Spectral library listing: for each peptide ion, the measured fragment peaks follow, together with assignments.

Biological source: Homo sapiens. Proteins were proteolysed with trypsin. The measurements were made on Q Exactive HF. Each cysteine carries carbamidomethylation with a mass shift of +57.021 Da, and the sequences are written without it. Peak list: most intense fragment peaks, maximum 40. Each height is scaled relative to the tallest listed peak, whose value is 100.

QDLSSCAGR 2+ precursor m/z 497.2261
70.066;49
72.081;13
74.061;7
84.045;7 imm(Q-NH3)
84.081;34
86.097;100 imm(L/I)
107.734;7
110.072;7
120.081;26
129.102;53
130.086;9
136.076;23
138.375;7
147.101;7
147.113;26
155.082;7
171.112;9
173.129;7
175.119;12 y1
216.068;8
232.141;11 y2
246.180;7
302.455;10
303.175;12 y3
340.150;11 b3-NH3
446.749;12
463.206;11 y4
550.241;46 y5
550.325;8
601.249;7
637.270;31 y6
795.429;40
Confidence in the match: 0.99